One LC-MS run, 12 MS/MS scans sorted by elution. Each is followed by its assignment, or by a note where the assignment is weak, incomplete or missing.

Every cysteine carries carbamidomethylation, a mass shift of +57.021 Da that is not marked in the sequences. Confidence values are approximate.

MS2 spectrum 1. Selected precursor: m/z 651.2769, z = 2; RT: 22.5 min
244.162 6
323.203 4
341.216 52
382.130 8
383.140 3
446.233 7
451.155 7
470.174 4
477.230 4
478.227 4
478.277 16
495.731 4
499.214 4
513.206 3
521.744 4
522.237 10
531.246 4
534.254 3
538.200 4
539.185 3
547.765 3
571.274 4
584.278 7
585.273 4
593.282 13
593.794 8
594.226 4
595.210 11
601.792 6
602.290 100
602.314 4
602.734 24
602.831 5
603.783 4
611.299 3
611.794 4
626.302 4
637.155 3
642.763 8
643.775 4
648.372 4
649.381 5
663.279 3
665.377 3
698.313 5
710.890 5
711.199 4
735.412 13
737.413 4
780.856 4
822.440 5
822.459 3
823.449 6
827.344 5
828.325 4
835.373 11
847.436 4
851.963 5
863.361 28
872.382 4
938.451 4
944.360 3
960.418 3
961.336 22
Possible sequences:
1. [-17.0265]-QSNS[+79.9663]SSGLHPPK | 90%
2. [-17.0265]-QS[+79.9663]NSSSGLHPPK | 5%
Precursor error: -4.3 ppm
Protein: DmX-like protein 1 (DMXL1, Q9Y485)
Order taken from the database: Q1-S4, P11-K12
Ion assignments under the best match: 602.29 (parent-H3PO4++) | 341.22 (y3) | 863.36 (b9-H3PO4) | 961.34 (b9) | 478.28 (y4) | 735.41 (y7) | 382.13 (b4-H3PO4) | 642.76 (parent-NH3++) | 446.23 (y9-H3PO4++) | 244.16 (y2) | 822.44 (y8) | 711.20 (b7) | 648.37 (y6) | 323.20 (y3-H2O) | 637.16 (b6-NH3) | 960.42 (b10-H3PO4)

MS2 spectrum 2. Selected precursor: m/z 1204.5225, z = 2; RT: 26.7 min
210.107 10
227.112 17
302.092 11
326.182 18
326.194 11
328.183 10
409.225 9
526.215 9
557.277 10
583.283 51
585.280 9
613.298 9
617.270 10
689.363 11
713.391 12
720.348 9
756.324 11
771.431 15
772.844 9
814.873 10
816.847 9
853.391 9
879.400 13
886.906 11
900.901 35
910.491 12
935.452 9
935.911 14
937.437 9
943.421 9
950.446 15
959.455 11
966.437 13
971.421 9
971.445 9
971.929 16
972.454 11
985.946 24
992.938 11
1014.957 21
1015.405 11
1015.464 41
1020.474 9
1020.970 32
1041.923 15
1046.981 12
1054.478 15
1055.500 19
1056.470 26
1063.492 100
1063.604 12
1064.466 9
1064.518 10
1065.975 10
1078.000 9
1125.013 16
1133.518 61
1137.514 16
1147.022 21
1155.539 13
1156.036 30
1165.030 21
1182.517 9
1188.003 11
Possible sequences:
1. TT[+79.9663]PPPGRPPAPSSEEEDGEAVAH | 50%
2. T[+79.9663]TPPPGRPPAPSSEEEDGEAVAH | 35%
Protein: Protein LRATD2 (LRATD2, Q96KN1)
Ion assignments under the best match: 1063.49 (y21++) | 583.28 (y6) | 1015.46 (y20++ iso1) | 1156.04 (parent-H3PO4++ iso1) | 1014.96 (y20++) | 326.18 (y3) | 227.11 (y2) | 1041.92 (b20++) | 1054.48 (y21-H2O++) | 1155.54 (parent-H3PO4++) | 966.44 (y19++) | 689.36 (b7-H3PO4) | 992.94 (b20-H3PO4++) | 1078.00 (b22-H3PO4++)

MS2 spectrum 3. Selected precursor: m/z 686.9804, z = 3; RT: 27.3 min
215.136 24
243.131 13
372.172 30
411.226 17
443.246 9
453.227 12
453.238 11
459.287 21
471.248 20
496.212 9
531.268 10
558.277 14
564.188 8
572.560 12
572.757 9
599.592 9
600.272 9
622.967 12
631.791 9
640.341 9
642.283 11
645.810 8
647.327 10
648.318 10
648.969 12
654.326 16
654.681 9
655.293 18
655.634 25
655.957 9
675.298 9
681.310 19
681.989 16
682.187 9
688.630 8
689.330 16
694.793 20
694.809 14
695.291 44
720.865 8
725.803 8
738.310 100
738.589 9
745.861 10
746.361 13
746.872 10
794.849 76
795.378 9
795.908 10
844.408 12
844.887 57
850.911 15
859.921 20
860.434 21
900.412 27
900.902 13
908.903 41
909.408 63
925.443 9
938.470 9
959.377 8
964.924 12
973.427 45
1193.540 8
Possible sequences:
1. IEEVLSPEGS[+79.9663]PSKS[+79.9663]PSKK | 70%
2. IEEVLSPEGS[+79.9663]PS[+79.9663]KSPSKK | 15%
3. IEEVLSPEGSPS[+79.9663]KS[+79.9663]PSKK | 10%
Protein: Gamma-adducin (ADD3, Q9UEY8)
Ion assignments under the best match: 738.31 (y13++) | 794.85 (y14++) | 909.41 (y16++ iso1) | 973.43 (y17++) | 908.90 (y16++) | 372.17 (b3) | 215.14 (a2) | 459.29 (y4) | 694.79 (y12++) | 471.25 (b4) | 859.92 (y16-H3PO4++) | 681.31 (parent-NH3+++) | 654.33 (parent-H3PO4+++) | 689.33 (y13-H3PO4++) | 243.13 (b2) | 746.36 (y14-H3PO4++ iso1) | 964.92 (y17-NH3++) | 453.24 (b4-H2O) | 745.86 (y14-H3PO4++) | 443.25 (a4) | 938.47 (y8) | 645.81 (y12-H3PO4++) | 1193.54 (y11-H3PO4)

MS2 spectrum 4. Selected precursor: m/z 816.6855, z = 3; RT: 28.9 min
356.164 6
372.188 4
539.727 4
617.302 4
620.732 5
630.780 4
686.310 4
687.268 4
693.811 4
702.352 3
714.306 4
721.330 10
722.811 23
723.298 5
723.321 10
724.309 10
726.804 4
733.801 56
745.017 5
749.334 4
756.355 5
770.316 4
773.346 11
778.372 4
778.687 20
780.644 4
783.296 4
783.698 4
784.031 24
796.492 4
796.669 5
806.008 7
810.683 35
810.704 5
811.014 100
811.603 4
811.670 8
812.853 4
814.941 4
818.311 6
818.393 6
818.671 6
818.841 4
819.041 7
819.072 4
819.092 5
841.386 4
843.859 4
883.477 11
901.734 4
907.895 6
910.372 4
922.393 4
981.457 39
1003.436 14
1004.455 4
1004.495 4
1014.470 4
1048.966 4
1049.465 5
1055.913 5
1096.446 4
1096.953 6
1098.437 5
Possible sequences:
1. QKDFDIAEQNESSDEES[+79.9663]LRK | 70%
2. QKDFDIAEQNESS[+79.9663]DEESLRK | 10%
3. QKDFDIAEQNES[+79.9663]SDEESLRK | 10%
Protein: DnaJ homolog subfamily C member 1 (DNAJC1, Q96KC8)
Ion assignments under the best match: 811.01 (parent-NH3+++) | 810.68 (parent-H2O+++) | 784.03 (parent-H3PO4+++) | 1096.95 (y18++ iso1) | 818.39 (b7) | 907.90 (y15++) | 372.19 (b3) | 841.39 (y6) | 1096.45 (y18++)

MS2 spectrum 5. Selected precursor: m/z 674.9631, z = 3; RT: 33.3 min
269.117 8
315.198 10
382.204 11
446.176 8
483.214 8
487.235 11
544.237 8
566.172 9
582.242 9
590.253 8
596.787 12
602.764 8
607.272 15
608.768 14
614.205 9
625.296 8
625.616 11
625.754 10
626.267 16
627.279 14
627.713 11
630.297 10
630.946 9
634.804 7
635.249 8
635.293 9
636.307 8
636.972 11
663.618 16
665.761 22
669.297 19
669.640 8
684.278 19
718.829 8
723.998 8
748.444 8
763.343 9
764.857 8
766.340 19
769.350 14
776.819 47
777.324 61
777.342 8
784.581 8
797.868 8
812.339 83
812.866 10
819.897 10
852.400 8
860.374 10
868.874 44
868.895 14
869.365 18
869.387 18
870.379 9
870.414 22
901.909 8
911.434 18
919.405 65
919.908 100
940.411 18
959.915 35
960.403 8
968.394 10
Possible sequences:
1. NATLAWDSSHSSIQNS[+79.9663]PK | 90%
Precursor error: -8.4 ppm
Protein: ATP-binding cassette sub-family C member 5 (ABCC5, O15440)
Order taken from the database: N1-A2, W6-D7, S8-H10, I13-K18
Ion assignments: 919.91 (y16++ iso1) | 812.34 (y14++) | 919.41 (y16++) | 777.32 (y13++ iso1) | 776.82 (y13++) | 870.41 (y16-H3PO4++) | 669.30 (parent-NH3+++) | 766.34 (y6) | 940.41 (y8) | 626.27 (y11++) | 868.90 (y15++) | 382.20 (b4-H2O) | 819.90 (y15-H3PO4++) | 860.37 (y15-NH3++) | 763.34 (y14-H3PO4++) | 797.87 (b15-H2O++) | 635.25 (y5-H2O) | 634.80 (y12-H3PO4++)

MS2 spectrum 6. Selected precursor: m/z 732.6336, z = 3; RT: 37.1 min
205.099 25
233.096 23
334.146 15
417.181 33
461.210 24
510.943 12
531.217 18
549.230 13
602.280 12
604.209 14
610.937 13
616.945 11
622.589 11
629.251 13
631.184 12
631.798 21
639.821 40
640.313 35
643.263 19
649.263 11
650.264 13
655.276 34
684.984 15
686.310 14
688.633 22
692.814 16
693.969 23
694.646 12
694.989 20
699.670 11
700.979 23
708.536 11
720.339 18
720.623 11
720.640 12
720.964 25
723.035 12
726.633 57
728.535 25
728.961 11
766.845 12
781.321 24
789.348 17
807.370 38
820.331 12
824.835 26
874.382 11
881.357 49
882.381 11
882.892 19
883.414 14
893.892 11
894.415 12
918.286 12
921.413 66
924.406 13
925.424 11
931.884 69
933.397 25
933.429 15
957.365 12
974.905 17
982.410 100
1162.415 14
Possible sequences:
1. TMTTNSS[+79.9663]DPFLNSGTYHSR | 70%
2. TMTTNS[+79.9663]SDPFLNSGTYHSR | 30%
Protein: Transcriptional coactivator YAP1 (YAP1, P46937)
Ion assignments under the best match: 982.41 (y17++) | 931.88 (y16++) | 921.41 (y8) | 726.63 (parent-H2O+++) | 881.36 (y15++) | 639.82 (y11++) | 807.37 (y7) | 655.28 (y17+++) | 417.18 (b4-H2O) | 205.10 (a2) | 461.21 (y8++) | 233.10 (b2) | 882.89 (y16-H3PO4++) | 720.34 (y6) | 531.22 (b5-H2O) | 933.43 (y17-H3PO4++) | 334.15 (b3) | 1162.42 (b10) | 549.23 (b5) | 918.29 (b8)

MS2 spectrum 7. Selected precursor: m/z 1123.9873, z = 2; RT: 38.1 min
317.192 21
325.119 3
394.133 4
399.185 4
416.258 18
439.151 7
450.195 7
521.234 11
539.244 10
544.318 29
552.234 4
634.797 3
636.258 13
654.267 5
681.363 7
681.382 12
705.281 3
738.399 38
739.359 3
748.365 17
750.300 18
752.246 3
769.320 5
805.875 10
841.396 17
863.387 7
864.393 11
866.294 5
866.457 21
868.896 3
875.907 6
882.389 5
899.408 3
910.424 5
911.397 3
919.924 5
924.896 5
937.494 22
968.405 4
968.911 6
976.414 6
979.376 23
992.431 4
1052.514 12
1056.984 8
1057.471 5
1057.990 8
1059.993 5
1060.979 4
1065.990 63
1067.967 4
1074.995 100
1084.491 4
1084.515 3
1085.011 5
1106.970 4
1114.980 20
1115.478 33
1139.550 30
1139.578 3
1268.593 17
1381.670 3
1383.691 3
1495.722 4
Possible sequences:
1. [-17.0265]-QSLSS[+79.9663]ADNLESDAQGHQVAAR | 99%
Precursor error: -0.0 ppm
Protein: Brefeldin A-inhibited guanine nucleotide-exchange protein 2 (ARFGEF2, Q9Y6D5)
Order taken from the database: Q1-L3, A19-R21
Ion assignments: 1075.00 (parent-H3PO4++) | 738.40 (y7) | 1115.48 (parent-NH3++) | 1139.55 (y11) | 544.32 (y5) | 979.38 (b9) | 937.49 (y9) | 866.46 (y8) | 317.19 (y3) | 1114.98 (parent-H2O++) | 416.26 (y4) | 748.37 (y14++) | 841.40 (y16++) | 1268.59 (y12) | 681.38 (y6) | 1052.51 (y10) | 539.24 (b6-H3PO4) | 805.88 (y15++) | 875.91 (y17-H3PO4++) | 968.91 (y18++ iso1) | 654.27 (b7-H3PO4) | 924.90 (y17++) | 866.29 (b8) | 399.19 (b4) | 968.41 (y18++) | 1495.72 (y14) | 634.80 (y12++) | 739.36 (y14-H2O++) | 1381.67 (y13) | 752.25 (b7)

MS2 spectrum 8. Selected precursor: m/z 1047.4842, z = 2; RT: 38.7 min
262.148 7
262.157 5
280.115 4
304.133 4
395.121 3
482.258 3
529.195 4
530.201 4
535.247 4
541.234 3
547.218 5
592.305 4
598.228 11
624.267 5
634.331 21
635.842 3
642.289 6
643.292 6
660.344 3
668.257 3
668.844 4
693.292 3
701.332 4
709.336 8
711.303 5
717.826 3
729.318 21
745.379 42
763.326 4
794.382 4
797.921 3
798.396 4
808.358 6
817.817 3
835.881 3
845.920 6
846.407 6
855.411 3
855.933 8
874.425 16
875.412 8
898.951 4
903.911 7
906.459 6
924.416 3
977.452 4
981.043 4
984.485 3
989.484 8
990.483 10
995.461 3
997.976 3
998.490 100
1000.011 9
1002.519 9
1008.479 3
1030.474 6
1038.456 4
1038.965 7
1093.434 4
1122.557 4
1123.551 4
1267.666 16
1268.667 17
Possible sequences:
1. WTDGSLS[+79.9663]PPAKEPLASDSR | 99%
Precursor error: +3.4 ppm
Protein: Rho guanine nucleotide exchange factor 11 (ARHGEF11, O15085)
Order taken from the database: W1-T2, G4-S5, P8-A10, P13-L14, A15-D17, S18-R19
Ion assignments: 998.49 (parent-H3PO4++) | 745.38 (y7) | 729.32 (b7-H3PO4) | 634.33 (y12++) | 1268.67 (y12 iso1) | 1267.67 (y12) | 874.43 (y8) | 1002.52 (y9) | 903.91 (y17++) | 262.15 (y2) | 1038.97 (parent-NH3++) | 846.41 (y16++) | 642.29 (b6-H2O) | 547.22 (b5) | 535.25 (y5) | 668.84 (y13-H3PO4++) | 529.20 (b5-H2O) | 1038.46 (parent-H2O++) | 1123.55 (b11-H3PO4 iso1) | 1122.56 (b11-H3PO4) | 717.83 (y13++)

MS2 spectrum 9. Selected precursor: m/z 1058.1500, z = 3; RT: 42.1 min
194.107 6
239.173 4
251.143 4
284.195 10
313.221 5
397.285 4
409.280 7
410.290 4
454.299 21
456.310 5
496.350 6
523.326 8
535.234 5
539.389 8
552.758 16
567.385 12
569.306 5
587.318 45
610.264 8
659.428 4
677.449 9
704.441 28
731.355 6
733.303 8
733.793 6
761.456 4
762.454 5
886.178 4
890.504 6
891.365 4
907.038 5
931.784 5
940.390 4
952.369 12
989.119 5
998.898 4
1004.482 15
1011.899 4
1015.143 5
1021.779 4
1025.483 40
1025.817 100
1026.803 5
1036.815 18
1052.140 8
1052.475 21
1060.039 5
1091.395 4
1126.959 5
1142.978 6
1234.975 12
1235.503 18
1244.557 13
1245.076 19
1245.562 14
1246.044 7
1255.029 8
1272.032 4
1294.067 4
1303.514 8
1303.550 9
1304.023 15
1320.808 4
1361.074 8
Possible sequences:
1. LGLAVIHGEAQCTELDMDDGRHS[+79.9663]PPM[+15.9949]VK | 90%
Precursor error: +2.9 ppm
Protein: Phosphoribosyl pyrophosphate synthase-associated protein 1 (PRPSAP1, Q14558)
Order taken from the database: L1-L3, A4-V5, A10-D16, M17-D18, G20-R21, H22-S23, P24-K28
Ion assignments: 1025.82 (parent-H3PO4+++ iso1) | 587.32 (y5) | 1025.48 (parent-H3PO4+++) | 704.44 (b7) | 1052.48 (parent-NH3+++) | 454.30 (b5) | 552.76 (y9++) | 1304.02 (y22++ iso1) | 1244.56 (b23-H3PO4++) | 567.39 (b6) | 1234.98 (y21++) | 284.20 (b3) | 733.30 (y12++) | 1052.14 (parent-H2O+++) | 539.39 (a6) | 1303.51 (y22++) | 610.26 (y10++) | 731.36 (b14-H2O++) | 890.50 (b9) | 891.37 (y7) | 761.46 (b8)

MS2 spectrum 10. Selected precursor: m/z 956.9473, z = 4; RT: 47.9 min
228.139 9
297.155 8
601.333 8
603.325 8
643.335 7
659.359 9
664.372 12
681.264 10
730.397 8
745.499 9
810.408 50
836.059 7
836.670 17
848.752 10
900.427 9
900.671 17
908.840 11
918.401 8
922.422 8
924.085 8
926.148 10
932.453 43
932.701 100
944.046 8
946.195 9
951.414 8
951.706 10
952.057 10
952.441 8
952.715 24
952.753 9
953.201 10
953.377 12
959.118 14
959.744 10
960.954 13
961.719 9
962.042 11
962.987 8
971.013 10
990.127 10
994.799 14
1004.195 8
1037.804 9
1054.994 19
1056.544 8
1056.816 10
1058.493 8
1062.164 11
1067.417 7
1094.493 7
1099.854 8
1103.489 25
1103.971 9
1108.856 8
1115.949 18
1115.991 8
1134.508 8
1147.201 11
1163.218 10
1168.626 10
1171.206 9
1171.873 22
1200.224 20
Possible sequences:
1. NISAGSLGS[+79.9663]LLGHHHGQGAESDPHVTEPLMGGVPETR | 20%
2. NISAGSLGSLLGHHHGQGAES[+79.9663]DPHVTEPLMGGVPETR | 15%
3. NIS[+79.9663]AGSLGSLLGHHHGQGAESDPHVTEPLMGGVPETR | 15%
4. NISAGS[+79.9663]LGSLLGHHHGQGAESDPHVTEPLMGGVPETR | 10%
Ion assignments under the best match: 932.70 (parent-H3PO4++++ iso1) | 810.41 (y15++) | 932.45 (parent-H3PO4++++) | 1103.49 (b22++) | 1147.20 (y33+++) | 228.14 (b2) | 952.44 (parent-H2O++++) | 1056.54 (y10) | 297.16 (b3-H2O) | 601.33 (y5) | 643.34 (b7) | 1094.49 (b22-H2O++)

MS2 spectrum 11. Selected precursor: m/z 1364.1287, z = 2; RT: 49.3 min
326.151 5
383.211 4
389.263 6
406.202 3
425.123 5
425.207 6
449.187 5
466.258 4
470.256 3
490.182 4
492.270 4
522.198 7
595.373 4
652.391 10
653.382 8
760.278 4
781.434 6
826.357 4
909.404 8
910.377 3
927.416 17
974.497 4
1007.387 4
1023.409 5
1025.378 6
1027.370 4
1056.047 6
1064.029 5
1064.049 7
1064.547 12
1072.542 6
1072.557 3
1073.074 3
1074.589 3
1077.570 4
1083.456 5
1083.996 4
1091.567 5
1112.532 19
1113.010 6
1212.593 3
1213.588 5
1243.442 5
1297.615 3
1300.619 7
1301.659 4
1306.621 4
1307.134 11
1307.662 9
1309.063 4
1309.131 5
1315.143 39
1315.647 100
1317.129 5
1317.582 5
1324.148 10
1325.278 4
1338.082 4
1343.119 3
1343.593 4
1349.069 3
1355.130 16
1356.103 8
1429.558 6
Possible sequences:
1. EATSDPSRT[+79.9663]PEEEPLNLEGLVAHR | 35%
2. EATSDPS[+79.9663]RTPEEEPLNLEGLVAHR | 30%
3. EATS[+79.9663]DPSRTPEEEPLNLEGLVAHR | 20%
Protein: Tensin-1 (TNS1, Q9HBL0)
Ion assignments under the best match: 1315.65 (parent-H3PO4++ iso1) | 1315.14 (parent-H3PO4++) | 1112.53 (y19++) | 927.42 (b9-H3PO4) | 1355.13 (parent-H2O++) | 652.39 (y6) | 1025.38 (b9) | 781.43 (y7) | 1213.59 (y21++) | 1064.03 (y18++) | 383.21 (y3) | 826.36 (b8-H2O) | 1007.39 (b9-H2O) | 595.37 (y5)

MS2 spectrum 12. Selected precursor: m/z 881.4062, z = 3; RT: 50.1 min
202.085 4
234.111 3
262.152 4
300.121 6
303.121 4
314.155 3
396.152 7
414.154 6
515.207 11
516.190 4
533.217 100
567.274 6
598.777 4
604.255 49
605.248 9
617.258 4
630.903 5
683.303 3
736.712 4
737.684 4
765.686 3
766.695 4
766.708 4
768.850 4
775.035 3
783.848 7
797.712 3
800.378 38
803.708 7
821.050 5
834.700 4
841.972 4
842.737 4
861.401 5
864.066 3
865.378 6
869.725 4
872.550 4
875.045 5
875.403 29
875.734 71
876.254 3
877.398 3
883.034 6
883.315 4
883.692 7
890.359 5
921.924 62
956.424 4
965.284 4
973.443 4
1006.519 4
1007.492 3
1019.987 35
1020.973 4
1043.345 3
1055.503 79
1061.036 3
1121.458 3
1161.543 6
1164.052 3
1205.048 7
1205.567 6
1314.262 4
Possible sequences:
1. RGQSPQSS[+79.9663]PDLPVHYIPVAPDSNT | 45%
2. RGQS[+79.9663]PQSSPDLPVHYIPVAPDSNT | 25%
3. RGQSPQS[+79.9663]SPDLPVHYIPVAPDSNT | 15%
Protein: C-X-C motif chemokine 16 (CXCL16, Q9H2A7)
Ion assignments under the best match: 533.22 (y5) | 1055.50 (b19++) | 875.73 (parent-NH3+++) | 921.92 (b16++) | 604.26 (y6) | 800.38 (y8) | 1019.99 (b18++) | 875.40 (parent-H2O+++) | 515.21 (y5-H2O) | 1205.05 (b22++) | 783.85 (b14++) | 1161.54 (b21++) | 567.27 (internal-PVAPDS) | 865.38 (b15++) | 890.36 (b8-H2O) | 1006.52 (b19-H3PO4++) | 598.78 (y11-NH3++) | 516.19 (y5-NH3) | 617.26 (b11++) | 234.11 (y2)

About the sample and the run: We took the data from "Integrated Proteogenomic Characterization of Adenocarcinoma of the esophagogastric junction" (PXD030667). The specimen is from Homo sapiens. The digesting enzyme was trypsin. Recorded on autoflex.